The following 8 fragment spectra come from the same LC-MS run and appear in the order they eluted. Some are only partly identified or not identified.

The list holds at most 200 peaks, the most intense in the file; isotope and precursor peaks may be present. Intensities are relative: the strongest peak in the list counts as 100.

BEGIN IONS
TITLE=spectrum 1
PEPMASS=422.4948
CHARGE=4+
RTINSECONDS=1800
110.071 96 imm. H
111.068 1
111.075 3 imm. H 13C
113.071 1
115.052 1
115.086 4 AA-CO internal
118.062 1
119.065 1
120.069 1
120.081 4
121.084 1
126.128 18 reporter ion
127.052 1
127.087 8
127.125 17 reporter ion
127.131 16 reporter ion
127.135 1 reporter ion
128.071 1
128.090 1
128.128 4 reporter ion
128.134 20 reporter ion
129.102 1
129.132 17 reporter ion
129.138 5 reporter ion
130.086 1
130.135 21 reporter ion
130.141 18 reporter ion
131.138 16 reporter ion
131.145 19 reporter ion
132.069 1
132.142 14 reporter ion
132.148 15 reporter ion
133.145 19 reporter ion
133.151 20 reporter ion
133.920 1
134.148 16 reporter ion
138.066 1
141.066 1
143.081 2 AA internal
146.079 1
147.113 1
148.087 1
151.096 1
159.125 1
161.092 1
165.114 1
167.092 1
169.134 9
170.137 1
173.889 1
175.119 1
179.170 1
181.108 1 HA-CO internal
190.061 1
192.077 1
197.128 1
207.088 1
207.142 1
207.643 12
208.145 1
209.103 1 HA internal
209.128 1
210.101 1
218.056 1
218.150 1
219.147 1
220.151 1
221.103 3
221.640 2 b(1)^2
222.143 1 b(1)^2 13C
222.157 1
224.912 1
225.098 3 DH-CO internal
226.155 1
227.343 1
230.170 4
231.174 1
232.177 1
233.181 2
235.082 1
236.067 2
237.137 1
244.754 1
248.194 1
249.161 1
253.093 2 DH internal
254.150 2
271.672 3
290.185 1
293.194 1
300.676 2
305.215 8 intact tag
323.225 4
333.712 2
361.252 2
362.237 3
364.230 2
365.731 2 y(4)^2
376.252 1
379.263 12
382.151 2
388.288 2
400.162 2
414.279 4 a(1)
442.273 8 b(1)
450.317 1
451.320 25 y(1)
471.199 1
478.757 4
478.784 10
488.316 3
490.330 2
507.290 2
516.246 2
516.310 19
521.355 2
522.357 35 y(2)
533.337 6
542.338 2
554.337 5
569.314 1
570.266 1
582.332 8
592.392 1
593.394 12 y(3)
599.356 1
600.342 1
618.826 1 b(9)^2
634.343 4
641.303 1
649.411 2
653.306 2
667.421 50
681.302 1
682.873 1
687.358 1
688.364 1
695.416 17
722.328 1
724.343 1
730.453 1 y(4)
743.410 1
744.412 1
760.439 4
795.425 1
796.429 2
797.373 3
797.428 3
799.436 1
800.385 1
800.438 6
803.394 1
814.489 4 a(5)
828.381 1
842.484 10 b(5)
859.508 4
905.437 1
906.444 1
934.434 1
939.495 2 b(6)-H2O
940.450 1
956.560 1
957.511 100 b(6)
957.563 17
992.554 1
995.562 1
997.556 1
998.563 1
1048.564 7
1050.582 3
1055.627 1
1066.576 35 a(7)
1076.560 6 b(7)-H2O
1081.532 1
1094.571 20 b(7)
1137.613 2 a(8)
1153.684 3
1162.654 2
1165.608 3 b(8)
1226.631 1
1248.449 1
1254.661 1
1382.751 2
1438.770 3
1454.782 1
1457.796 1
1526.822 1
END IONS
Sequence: (+304.21)-HMGLVDHAAK(+304.21)
Assignment confidence: 75%
Also possible: none close

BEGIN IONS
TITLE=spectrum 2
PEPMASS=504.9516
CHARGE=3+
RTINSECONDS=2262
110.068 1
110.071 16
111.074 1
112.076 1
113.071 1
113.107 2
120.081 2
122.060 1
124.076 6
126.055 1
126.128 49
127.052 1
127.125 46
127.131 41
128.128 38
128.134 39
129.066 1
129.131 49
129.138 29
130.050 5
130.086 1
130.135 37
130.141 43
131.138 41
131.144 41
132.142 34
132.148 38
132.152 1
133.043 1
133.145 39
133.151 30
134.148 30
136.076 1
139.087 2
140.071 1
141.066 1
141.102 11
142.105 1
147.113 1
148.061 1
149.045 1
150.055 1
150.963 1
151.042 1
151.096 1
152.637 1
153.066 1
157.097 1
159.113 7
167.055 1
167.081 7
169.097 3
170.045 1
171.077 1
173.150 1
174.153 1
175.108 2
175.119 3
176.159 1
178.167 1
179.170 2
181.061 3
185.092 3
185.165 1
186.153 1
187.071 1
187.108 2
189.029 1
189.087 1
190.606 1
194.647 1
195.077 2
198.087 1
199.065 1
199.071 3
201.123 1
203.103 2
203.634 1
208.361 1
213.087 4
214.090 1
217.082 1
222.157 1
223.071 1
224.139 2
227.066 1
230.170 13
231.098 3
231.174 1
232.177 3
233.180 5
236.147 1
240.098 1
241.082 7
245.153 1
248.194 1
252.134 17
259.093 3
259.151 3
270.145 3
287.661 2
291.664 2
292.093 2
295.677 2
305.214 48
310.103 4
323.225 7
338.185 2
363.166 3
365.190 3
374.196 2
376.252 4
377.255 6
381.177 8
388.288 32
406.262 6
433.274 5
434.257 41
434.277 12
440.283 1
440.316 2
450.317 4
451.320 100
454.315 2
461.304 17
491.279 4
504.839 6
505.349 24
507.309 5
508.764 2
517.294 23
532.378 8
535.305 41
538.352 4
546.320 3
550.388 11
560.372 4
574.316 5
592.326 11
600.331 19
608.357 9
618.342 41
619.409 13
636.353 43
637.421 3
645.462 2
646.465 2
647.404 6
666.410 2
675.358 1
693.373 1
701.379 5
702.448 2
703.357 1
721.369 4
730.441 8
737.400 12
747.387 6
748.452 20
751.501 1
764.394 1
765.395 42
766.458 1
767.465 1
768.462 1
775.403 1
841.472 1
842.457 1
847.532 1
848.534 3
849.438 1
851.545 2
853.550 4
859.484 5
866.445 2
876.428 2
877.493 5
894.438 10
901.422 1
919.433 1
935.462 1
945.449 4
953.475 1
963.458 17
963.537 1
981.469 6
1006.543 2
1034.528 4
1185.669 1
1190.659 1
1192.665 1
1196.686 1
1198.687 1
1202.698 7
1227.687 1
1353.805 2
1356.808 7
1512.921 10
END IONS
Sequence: unassigned

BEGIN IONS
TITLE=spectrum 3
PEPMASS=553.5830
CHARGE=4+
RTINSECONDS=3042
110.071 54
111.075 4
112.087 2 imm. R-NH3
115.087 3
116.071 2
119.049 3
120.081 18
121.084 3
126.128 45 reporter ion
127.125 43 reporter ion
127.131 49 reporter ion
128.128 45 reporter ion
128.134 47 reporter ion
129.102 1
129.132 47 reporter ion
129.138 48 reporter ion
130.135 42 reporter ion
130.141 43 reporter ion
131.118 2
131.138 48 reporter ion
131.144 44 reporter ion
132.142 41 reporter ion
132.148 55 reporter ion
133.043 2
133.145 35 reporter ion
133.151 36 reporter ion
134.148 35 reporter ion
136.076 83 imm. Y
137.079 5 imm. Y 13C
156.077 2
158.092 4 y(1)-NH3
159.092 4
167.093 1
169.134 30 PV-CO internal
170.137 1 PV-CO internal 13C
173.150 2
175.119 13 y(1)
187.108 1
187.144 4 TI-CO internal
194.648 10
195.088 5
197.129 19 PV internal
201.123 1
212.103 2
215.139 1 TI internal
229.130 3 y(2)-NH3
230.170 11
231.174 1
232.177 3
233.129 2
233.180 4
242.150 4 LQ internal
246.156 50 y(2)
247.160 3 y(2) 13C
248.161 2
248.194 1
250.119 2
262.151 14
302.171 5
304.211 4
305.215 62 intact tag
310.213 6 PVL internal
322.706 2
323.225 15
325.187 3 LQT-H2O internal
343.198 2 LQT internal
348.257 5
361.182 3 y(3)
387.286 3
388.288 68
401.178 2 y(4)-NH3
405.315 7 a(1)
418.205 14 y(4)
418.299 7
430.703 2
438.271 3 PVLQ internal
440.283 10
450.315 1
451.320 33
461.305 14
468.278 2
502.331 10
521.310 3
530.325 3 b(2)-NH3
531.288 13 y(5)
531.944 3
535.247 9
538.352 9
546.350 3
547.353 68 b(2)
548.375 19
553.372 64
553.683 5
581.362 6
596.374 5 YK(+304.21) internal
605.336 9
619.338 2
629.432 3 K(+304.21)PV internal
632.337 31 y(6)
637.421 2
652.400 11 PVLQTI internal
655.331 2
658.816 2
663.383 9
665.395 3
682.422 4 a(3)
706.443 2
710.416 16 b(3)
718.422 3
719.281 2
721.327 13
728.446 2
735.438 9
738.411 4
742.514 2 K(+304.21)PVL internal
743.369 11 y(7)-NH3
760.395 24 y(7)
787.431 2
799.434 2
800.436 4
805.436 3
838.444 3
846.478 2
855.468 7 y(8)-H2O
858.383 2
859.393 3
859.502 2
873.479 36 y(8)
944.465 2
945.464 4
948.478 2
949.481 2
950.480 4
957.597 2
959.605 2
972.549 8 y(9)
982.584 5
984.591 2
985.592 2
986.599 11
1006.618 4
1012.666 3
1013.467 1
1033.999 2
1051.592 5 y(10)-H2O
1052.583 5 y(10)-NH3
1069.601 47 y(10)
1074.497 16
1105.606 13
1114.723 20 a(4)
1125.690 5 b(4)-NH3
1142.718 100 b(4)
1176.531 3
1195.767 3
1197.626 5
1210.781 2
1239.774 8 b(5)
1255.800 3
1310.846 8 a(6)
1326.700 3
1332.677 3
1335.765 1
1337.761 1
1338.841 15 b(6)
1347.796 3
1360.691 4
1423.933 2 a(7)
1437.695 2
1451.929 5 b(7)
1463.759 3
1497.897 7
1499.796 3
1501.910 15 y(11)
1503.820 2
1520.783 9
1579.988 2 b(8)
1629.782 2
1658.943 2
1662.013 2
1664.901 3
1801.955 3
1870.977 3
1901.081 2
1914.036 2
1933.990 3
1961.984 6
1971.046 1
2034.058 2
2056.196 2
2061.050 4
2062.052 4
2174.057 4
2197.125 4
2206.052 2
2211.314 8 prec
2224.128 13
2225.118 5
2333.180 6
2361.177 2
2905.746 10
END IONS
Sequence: K(+304.21)NYK(+304.21)PVLQTIGDAR
Assignment confidence: 95%
Also possible: none close
Formula: C87[13C]14H169N23[15N]4O27
Precursor error: -0.2 ppm

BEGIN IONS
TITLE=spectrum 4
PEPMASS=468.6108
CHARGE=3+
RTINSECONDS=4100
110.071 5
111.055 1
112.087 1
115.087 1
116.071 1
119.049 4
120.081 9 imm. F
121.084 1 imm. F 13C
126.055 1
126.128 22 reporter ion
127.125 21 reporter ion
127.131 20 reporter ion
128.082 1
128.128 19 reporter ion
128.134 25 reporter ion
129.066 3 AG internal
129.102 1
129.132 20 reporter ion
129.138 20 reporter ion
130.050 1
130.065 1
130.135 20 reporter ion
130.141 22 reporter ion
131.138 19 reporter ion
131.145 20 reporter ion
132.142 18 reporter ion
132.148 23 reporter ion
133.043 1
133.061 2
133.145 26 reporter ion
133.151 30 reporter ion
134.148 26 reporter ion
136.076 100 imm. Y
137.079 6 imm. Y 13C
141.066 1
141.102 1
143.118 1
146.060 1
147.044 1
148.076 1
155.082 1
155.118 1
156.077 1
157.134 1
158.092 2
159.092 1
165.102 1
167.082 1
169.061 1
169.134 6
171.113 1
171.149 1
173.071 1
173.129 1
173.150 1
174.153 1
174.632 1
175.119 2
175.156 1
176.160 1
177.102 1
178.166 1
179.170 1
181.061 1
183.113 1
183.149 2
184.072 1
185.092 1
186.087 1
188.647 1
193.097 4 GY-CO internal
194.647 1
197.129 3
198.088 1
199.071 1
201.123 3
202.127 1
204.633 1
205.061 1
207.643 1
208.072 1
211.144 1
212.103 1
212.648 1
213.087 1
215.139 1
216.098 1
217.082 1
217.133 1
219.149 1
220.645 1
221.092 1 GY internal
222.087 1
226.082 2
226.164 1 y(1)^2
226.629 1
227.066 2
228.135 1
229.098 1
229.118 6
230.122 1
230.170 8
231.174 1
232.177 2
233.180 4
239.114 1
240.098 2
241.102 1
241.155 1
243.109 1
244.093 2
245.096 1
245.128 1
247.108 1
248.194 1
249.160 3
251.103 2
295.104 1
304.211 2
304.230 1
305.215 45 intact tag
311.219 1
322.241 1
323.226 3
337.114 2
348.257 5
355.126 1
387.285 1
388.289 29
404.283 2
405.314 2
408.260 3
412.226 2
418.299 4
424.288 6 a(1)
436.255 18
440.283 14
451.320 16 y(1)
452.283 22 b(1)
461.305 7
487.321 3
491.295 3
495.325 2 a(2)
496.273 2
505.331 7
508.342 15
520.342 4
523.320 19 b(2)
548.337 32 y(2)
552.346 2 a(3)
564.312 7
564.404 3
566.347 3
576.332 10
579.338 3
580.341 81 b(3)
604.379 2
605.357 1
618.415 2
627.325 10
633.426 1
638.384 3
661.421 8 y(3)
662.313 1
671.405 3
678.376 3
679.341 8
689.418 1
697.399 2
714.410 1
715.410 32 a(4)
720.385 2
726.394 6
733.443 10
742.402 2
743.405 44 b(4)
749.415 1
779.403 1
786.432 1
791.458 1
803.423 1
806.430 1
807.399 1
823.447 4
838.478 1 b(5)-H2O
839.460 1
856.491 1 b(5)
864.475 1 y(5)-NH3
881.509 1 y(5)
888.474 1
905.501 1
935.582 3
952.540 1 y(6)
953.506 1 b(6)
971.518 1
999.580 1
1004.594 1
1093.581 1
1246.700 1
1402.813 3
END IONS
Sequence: (+304.21)-FAGYID(-18.01)K(+304.21)
Assignment confidence: 85%
Also possible: none close
Formula: C55[13C]14H104N10[15N]4O16
Precursor error: -0.0 ppm

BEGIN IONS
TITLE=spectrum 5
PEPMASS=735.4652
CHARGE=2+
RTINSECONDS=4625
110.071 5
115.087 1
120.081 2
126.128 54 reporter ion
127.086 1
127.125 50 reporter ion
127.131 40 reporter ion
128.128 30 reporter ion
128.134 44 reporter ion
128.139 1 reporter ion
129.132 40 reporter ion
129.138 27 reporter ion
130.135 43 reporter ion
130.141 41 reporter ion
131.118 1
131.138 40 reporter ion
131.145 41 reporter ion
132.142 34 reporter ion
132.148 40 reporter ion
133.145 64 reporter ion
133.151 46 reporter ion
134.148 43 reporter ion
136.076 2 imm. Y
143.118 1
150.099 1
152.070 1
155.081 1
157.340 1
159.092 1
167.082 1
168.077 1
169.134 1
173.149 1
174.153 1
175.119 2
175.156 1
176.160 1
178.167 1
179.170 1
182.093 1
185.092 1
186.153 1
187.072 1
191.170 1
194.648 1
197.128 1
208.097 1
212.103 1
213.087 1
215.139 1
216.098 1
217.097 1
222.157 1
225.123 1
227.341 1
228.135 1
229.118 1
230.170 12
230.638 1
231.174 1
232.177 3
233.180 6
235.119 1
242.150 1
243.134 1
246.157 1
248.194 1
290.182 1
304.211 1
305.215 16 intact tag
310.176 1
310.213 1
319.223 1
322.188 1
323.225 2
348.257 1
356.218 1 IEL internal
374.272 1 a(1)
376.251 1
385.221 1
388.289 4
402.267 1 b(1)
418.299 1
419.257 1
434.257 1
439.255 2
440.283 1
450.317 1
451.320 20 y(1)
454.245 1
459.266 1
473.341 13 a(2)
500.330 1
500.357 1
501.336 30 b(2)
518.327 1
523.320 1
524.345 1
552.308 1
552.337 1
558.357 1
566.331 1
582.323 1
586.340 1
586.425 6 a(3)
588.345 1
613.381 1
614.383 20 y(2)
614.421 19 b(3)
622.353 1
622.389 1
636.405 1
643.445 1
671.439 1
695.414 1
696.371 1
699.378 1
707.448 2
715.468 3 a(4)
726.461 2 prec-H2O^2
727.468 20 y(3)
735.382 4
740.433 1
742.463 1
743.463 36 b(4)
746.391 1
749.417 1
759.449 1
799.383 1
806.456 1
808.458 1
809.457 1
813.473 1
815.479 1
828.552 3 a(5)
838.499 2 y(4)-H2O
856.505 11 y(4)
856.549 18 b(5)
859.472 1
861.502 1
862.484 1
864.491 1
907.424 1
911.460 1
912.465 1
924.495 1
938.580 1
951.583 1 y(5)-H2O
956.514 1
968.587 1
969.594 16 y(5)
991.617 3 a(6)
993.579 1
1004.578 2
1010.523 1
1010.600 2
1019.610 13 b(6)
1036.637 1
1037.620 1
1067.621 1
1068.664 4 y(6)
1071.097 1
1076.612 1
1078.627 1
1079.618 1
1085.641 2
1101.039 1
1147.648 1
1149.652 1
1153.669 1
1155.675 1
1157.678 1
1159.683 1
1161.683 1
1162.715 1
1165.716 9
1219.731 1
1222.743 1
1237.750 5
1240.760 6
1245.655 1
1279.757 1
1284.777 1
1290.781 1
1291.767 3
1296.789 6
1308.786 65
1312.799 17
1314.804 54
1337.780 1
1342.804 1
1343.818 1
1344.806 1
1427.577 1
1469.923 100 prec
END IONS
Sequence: (+304.21)-PVIELYK(+304.21)
Assignment confidence: 90%
Also possible: none close
Formula: C58[13C]14H118N10[15N]4O17
Precursor error: +0.5 ppm

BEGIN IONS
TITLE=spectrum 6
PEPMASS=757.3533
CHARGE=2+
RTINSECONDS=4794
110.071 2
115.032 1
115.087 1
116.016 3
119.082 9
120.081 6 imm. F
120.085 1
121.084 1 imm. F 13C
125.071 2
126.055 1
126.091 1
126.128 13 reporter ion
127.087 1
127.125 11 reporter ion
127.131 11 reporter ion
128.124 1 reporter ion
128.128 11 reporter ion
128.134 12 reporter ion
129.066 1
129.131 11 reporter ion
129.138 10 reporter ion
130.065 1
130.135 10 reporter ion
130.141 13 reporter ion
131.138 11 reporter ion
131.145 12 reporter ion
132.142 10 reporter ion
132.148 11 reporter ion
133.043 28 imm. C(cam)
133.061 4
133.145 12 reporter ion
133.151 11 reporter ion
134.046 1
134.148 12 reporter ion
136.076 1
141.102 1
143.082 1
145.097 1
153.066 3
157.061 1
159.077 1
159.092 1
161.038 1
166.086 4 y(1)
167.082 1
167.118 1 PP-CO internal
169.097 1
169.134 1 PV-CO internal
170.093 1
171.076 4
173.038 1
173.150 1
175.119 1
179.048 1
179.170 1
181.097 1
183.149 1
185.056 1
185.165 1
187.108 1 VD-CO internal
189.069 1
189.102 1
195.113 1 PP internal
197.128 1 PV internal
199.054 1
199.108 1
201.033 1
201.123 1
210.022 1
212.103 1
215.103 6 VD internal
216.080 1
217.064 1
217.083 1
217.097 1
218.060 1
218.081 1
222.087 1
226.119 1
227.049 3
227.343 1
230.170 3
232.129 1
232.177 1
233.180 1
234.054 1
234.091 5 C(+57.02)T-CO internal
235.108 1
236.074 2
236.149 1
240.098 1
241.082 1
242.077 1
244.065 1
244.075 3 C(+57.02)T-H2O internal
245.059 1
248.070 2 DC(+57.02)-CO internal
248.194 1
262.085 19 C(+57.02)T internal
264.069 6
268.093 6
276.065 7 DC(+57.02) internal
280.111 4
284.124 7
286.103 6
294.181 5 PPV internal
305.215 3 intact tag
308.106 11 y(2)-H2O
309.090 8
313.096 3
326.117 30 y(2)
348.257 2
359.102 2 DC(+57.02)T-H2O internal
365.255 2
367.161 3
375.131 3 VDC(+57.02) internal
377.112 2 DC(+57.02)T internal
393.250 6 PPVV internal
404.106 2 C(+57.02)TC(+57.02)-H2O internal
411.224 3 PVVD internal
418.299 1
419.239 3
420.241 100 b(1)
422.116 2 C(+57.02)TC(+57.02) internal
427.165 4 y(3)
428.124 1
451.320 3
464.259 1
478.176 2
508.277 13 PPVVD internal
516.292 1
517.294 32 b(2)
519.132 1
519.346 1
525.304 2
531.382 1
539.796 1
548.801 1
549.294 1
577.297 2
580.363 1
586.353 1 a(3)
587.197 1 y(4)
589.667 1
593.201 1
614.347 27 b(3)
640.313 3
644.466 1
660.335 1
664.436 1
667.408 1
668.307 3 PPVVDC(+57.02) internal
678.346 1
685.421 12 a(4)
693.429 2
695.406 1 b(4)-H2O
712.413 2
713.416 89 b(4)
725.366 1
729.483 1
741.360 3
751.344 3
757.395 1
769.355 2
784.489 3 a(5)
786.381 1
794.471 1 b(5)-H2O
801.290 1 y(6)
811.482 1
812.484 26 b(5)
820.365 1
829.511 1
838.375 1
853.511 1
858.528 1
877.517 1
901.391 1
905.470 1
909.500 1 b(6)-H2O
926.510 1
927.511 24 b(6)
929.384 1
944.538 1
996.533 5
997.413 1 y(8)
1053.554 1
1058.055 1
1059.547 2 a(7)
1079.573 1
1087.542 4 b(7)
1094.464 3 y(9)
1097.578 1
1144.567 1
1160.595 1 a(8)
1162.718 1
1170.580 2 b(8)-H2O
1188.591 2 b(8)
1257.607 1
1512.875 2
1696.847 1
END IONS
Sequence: (+304.21)-DPPVVDC(+57.02)TC(+57.02)F
Assignment confidence: 99%
Also possible: none close
Formula: C59[13C]7H101N13[15N]2O21S2
Precursor error: +0.5 ppm
Termini: one end was not made by the enzyme

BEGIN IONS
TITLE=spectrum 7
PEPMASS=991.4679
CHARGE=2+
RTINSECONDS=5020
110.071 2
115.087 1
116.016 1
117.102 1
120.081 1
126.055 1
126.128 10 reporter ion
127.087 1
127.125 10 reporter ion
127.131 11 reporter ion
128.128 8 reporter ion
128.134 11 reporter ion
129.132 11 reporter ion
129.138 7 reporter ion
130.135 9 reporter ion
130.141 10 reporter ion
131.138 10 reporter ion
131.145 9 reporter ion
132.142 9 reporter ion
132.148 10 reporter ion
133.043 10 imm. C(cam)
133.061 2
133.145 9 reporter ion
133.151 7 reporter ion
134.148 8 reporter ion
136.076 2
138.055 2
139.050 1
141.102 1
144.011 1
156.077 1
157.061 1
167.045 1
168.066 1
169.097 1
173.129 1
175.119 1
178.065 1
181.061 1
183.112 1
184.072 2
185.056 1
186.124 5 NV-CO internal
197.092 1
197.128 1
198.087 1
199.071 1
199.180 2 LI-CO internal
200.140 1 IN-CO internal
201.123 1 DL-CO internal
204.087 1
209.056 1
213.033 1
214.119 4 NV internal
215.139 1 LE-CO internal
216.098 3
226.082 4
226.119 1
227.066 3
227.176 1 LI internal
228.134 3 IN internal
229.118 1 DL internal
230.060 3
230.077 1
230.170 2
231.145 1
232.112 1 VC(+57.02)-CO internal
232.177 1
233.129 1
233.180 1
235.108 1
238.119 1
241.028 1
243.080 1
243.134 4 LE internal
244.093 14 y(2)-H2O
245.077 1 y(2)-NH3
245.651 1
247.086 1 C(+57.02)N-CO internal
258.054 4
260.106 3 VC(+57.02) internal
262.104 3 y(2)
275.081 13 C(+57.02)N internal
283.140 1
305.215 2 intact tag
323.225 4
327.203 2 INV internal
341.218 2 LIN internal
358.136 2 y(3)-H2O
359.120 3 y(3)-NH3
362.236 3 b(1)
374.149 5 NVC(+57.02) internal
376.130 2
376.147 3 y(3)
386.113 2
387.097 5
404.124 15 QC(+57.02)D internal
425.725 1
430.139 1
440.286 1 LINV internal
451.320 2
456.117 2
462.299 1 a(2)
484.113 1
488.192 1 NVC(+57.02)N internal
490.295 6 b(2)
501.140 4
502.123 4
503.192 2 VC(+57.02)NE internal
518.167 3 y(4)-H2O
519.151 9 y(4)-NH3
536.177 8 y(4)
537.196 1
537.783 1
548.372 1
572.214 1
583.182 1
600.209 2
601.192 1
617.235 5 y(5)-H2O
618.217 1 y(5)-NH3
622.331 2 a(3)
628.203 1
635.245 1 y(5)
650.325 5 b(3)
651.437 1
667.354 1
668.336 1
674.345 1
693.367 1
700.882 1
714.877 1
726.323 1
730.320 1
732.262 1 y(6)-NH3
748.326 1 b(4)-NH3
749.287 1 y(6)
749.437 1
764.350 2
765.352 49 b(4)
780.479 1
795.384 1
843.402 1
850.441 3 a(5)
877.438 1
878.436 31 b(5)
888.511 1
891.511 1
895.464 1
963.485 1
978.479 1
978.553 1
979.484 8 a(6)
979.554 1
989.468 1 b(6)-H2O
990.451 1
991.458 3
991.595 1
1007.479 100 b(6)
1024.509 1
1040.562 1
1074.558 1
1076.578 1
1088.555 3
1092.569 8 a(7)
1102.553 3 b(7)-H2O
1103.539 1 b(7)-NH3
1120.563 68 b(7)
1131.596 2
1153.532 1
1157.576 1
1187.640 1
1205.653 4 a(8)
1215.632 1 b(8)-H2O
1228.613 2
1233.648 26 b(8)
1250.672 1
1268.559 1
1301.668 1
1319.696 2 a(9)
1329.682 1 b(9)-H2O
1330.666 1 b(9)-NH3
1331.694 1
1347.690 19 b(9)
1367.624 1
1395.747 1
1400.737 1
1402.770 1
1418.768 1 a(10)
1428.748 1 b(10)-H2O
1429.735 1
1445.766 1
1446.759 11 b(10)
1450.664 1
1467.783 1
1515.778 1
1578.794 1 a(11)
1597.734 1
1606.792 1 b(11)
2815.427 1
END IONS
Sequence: (+304.21)-GQC(+57.02)DLELINVC(+57.02)NEN
Assignment confidence: 99%
Also possible: none close
Formula: C74[13C]7H133N21[15N]2O30S2
Precursor error: +0.3 ppm
Termini: one end was not made by the enzyme

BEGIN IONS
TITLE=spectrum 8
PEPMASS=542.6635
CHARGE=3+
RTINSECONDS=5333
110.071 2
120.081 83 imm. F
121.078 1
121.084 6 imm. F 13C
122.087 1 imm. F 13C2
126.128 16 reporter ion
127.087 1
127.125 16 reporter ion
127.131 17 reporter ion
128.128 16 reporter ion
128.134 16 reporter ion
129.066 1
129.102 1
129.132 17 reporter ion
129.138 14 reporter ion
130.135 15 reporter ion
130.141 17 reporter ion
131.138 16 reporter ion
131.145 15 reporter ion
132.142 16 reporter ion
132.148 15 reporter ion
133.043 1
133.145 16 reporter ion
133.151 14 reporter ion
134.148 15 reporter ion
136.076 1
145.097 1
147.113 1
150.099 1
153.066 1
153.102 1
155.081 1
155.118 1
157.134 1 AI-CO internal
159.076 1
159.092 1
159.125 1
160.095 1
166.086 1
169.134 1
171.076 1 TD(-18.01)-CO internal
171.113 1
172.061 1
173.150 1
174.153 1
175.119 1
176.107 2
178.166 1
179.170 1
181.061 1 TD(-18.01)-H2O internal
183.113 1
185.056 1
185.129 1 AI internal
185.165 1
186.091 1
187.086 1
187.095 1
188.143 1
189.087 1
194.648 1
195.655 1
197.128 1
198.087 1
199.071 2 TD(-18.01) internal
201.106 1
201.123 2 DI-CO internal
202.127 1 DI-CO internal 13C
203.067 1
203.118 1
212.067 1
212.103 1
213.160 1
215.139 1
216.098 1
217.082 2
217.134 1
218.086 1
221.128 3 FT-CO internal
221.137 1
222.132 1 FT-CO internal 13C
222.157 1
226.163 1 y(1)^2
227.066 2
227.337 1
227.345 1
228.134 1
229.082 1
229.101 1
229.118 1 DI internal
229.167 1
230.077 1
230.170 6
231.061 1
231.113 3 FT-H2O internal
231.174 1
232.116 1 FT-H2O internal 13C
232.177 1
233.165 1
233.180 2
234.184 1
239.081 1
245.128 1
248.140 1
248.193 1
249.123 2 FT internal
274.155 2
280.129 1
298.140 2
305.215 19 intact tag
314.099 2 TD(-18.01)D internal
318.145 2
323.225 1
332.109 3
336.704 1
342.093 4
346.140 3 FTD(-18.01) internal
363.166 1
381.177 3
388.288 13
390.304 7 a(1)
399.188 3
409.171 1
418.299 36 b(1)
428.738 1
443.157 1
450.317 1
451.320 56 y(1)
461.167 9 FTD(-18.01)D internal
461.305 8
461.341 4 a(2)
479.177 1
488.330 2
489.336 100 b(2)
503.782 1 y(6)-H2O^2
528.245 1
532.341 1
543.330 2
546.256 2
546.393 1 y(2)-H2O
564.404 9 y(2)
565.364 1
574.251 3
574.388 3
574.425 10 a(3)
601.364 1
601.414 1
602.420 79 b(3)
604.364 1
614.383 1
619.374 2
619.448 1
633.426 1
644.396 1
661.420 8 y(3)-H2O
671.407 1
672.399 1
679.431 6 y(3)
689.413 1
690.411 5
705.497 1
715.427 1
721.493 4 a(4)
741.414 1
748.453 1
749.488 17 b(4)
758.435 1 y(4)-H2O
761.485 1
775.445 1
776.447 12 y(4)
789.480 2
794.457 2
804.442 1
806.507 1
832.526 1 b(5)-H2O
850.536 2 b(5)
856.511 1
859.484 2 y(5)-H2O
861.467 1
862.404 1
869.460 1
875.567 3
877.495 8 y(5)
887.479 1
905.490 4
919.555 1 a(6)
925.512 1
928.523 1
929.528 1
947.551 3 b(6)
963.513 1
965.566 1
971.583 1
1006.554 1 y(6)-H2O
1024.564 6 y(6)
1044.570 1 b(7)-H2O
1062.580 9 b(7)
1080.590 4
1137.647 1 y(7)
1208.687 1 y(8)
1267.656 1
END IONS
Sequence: (+304.21)-LAIFTD(-18.01)DIK(+304.21)
Assignment confidence: 75%
Also possible: (+304.21)-LAIFT(-18.01)DDIK(+304.21) (10%); (+304.21)-LAIFTDD(-18.01)IK(+304.21) (5%)

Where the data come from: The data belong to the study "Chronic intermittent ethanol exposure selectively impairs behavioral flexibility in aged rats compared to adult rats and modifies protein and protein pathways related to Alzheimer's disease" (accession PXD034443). The biological source of the sample is Rattus norvegicus. Sample details: material: hippocampus; time: young adult (8 weeks old at start); tmt mix: ethanol gavage and water gavage rats; fraction: 12. Proteolytic enzyme: trypsin. Measurements were performed with Q Exactive HF as the instrument.